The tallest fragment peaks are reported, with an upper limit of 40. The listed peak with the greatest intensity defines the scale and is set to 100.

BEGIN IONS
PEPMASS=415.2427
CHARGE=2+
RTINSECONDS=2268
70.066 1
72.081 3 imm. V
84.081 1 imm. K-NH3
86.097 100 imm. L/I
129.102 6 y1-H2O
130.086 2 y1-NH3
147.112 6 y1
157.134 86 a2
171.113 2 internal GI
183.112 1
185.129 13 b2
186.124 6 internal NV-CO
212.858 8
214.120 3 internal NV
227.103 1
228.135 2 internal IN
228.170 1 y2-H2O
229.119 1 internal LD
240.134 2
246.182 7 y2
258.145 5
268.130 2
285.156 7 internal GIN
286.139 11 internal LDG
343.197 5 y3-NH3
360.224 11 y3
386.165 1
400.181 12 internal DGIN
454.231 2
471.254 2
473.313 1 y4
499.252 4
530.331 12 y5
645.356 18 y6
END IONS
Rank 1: ALDGINVK
Reliability: very high, 99%
Elemental formula: C36H64N10O12; Calculated monoisotopic mass: 828.4705 Da; Precursor error: +0.4 ppm; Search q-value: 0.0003; From protein: Large ribosomal subunit protein P1 (DPMN_183119, A0A9D4DGM2); Protein positions: 50-57; Order not shown by the fragments: A1-L2

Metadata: Sample source (organism): Dreissena polymorpha. Proteins were subjected to digestion with trypsin. Instrument = Q Exactive HF.